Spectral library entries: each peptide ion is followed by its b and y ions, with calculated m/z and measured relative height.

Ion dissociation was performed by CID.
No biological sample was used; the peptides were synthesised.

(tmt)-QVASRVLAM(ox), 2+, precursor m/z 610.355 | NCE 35
237.090(7) "y2"; 350.174(5) "y3";
358.229(48) "b1"; 386.237(22) "b5^2";
435.772(12) "b6^2"; 449.243(4) "y4";
457.297(25) "b2"; 492.314(39) "b7^2";
528.334(100) "b3"; 615.366(3) "b4";
692.376(10) "y6"; 763.413(28) "y7";
771.467(5) "b5"; 862.482(44) "y8";
870.536(4) "b6"; 983.620(10) "b7";
1054.657(10) "b8"

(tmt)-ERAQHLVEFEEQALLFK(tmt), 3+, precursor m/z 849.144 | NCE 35
359.213(1) "b1"; 375.260(1) "y4^2";
376.276(20) "y1"; 426.238(4) "b5^2";
474.808(2) "y6^2"; 482.780(8) "b6^2";
515.314(1) "b2"; 523.344(62) "y2";
532.314(13) "b7^2"; 539.329(1) "y7^2";
586.351(2) "b3"; 596.835(12) "b8^2";
603.850(1) "y8^2"; 636.428(45) "y3";
670.370(12) "b9^2"; 677.384(4) "y9^2";
714.410(7) "b4"; 734.891(32) "b10^2";
741.906(3) "y10^2"; 749.512(33) "y4";
791.440(4) "y11^2"; 799.412(31) "b11^2";
820.549(24) "y5"; 851.469(1) "b5";
863.442(38) "b12^2"; 898.960(81) "b13^2";
916.511(3) "y13^2"; 948.608(8) "y6";
955.502(95) "b14^2"; 964.553(3) "b6";
980.541(2) "y14^2"; 1012.044(100) "b15^2";
1016.059(3) "y15^2"; 1063.621(4) "b7";
1077.651(6) "y7"; 1085.578(32) "b16^2";
1094.110(3) "y16^2"; 1192.664(3) "b8";
1206.693(5) "y8"; 1339.732(2) "b9";
1353.762(3) "y9"; 1468.775(3) "b10";
1482.804(3) "y10"; 1581.873(2) "y11";
1597.817(1) "b11"

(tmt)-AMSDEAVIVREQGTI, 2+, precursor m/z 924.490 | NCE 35
301.207(12) "b1"; 432.248(9) "b2";
507.801(24) "y9^2"; 519.280(6) "b3";
543.319(3) "y10^2"; 547.272(3) "y5";
634.307(100) "b4"; 651.358(21) "b10^2";
665.354(12) "y12^2"; 703.373(18) "y6";
708.870(9) "y13^2"; 715.879(26) "b11^2";
763.349(26) "b5"; 774.390(6) "y14^2";
779.908(26) "b12^2"; 802.442(32) "y7";
808.419(15) "b13^2"; 834.386(50) "b6";
858.943(59) "b14^2"; 933.455(26) "b7";
1014.594(9) "y9"; 1046.539(29) "b8";
1085.631(26) "y10"; 1145.607(15) "b9";
1214.674(56) "y11"; 1301.708(3) "b10";
1329.701(6) "y12"; 1416.733(12) "y13";
1547.773(12) "y14"

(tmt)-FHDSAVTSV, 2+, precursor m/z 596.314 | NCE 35
205.118(5) "y2"; 306.166(15) "y3";
358.682(7) "b4^2"; 377.239(3) "b1";
394.200(32) "b5^2"; 405.234(3) "y4";
408.198(43) "y8^2"; 443.735(88) "b6^2";
476.271(8) "y5"; 494.258(100) "b7^2";
514.298(9) "b2"; 537.775(50) "b8^2";
563.304(18) "y6"; 629.324(8) "b3";
716.357(7) "b4"; 787.394(19) "b5";
815.389(15) "y8"; 886.462(76) "b6";
987.510(8) "b7"

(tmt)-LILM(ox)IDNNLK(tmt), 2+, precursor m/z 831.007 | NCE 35
343.254(3) "b1"; 376.276(33) "y1";
456.338(6) "b2"; 473.282(1) "y6^2";
489.360(5) "y2"; 546.800(11) "y7^2";
569.422(2) "b3"; 603.403(100) "y3";
716.458(6) "b4"; 717.446(4) "y4";
944.569(3) "b6"; 945.557(2) "y6";
1058.612(51) "b7"; 1172.655(29) "b8";
1285.739(18) "b9"

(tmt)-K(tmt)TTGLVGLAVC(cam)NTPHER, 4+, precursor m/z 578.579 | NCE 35
175.119(1) "y1"; 221.114(1) "y3^2";
269.640(5) "y4^2"; 304.162(2) "y2";
320.164(1) "y5^2"; 377.186(2) "y6^2";
395.265(1) "b3^2"; 441.220(3) "y3";
457.201(9) "y7^2"; 480.318(6) "b5^2";
489.258(2) "y13^3"; 506.735(5) "y8^2";
508.265(2) "y14^3"; 529.852(8) "b6^2";
538.273(28) "y4"; 542.254(6) "y9^2";
558.363(31) "b7^2"; 598.796(1) "y10^2";
614.905(52) "b8^2"; 639.321(8) "y5";
650.424(100) "b9^2"; 670.052(6) "b15^3";
676.841(1) "y12^2"; 688.476(3) "b2";
699.958(43) "b10^2"; 713.066(15) "b16^3";
733.383(1) "y13^2"; 753.364(14) "y6";
761.893(1) "y14^2"; 779.973(12) "b11^2";
789.523(5) "b3"; 812.417(1) "y15^2";
836.995(5) "b12^2"; 887.518(5) "b13^2";
913.394(12) "y7"; 1012.463(2) "y8"

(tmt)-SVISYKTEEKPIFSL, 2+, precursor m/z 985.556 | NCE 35
317.202(3) "b1"; 366.202(2) "y3";
416.271(7) "b2"; 417.242(1) "y7^2";
529.355(11) "b3"; 569.321(4) "b8^2";
576.339(8) "y5"; 616.387(6) "b4";
633.843(15) "b9^2"; 677.866(7) "y11^2";
697.890(72) "b10^2"; 721.382(2) "y12^2";
746.416(33) "b11^2"; 777.924(4) "y13^2";
779.450(7) "b5"; 802.958(92) "b12^2";
827.459(5) "y14^2"; 833.477(3) "y7";
876.493(81) "b13^2"; 907.545(45) "b6";
920.009(100) "b14^2"; 962.519(7) "y8";
1008.593(3) "b7"; 1063.567(8) "y9";
1137.635(2) "b8"; 1191.662(7) "y10";
1266.678(3) "b9"; 1354.725(4) "y11";
1394.773(31) "b10"; 1441.757(9) "y12";
1554.841(4) "y13"; 1604.910(3) "b12";
1653.910(2) "y14"

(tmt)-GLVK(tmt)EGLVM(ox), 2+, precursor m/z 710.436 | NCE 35
265.122(1) "y2"; 287.192(2) "b1";
400.276(5) "b2"; 428.805(5) "b4^2";
493.326(27) "b5^2"; 499.344(6) "b3";
521.837(13) "b6^2"; 564.270(11) "y5";
578.379(79) "b7^2"; 627.913(100) "b8^2";
856.602(3) "b4"; 921.528(5) "y6";
985.645(3) "b5"; 1020.596(3) "y7";
1042.666(2) "b6"; 1155.750(4) "b7";
1254.819(2) "b8"

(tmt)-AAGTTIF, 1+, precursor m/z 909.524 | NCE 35
301.207(11) "b1"; 372.244(15) "b2";
429.266(12) "b3"; 530.314(30) "b4";
609.324(1) "y6"; 631.361(92) "b5";
744.445(100) "b6"

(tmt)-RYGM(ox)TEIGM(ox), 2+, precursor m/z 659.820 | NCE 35
223.075(10) "y2"; 336.159(8) "y3";
377.199(3) "b4^2"; 386.271(11) "b1";
427.723(5) "b5^2"; 465.201(1) "y4";
492.245(95) "b6^2"; 549.335(69) "b2";
566.249(5) "y5"; 577.297(100) "b8^2";
606.356(36) "b3"; 713.284(3) "y6";
753.392(6) "b4"; 770.306(2) "y7";
854.439(5) "b5"; 933.369(5) "y8";
983.482(16) "b6"; 1096.566(23) "b7";
1153.587(14) "b8"

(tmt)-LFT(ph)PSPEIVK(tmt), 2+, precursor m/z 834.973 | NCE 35
343.254(6) "b1"; 376.276(11) "y1";
475.344(3) "y2"; 490.323(5) "b2";
588.428(4) "y3"; 671.337(4) "b3";
717.471(2) "y4"; 768.389(2) "b4";
814.524(22) "y5"; 855.422(1) "b5";
901.556(2) "y6"; 952.474(3) "b6";
998.608(100) "y7"; 1081.517(4) "b7";
1179.622(1) "y8"; 1194.601(1) "b8";
1293.669(4) "b9"; 1326.691(2) "y9"

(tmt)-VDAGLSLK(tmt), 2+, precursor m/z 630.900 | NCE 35
329.239(21) "b1"; 376.276(30) "y1";
444.266(100) "b2"; 489.360(19) "y2";
515.303(19) "b3"; 572.324(15) "b4";
576.392(33) "y3"; 685.408(20) "b5";
689.476(10) "y4"; 746.497(30) "y5";
772.440(14) "b6"; 817.534(79) "y6";
885.524(8) "b7"; 932.561(41) "y7"

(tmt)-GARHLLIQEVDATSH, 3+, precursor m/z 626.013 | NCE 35
243.109(6) "y2"; 344.156(2) "y3";
382.740(2) "b5^2"; 415.194(10) "y4";
439.282(6) "b6^2"; 495.824(9) "b7^2";
514.330(2) "b3"; 530.221(4) "y5";
556.783(2) "y10^2"; 559.853(15) "b8^2";
673.909(16) "b10^2"; 681.854(3) "y12^2";
731.422(100) "b11^2"; 758.332(4) "y7";
764.473(1) "b5"; 766.941(38) "b12^2";
795.423(13) "y14^2"; 817.465(36) "b13^2";
860.981(35) "b14^2"; 877.557(2) "b6";
886.390(2) "y8"; 990.641(3) "b7";
999.474(3) "y9"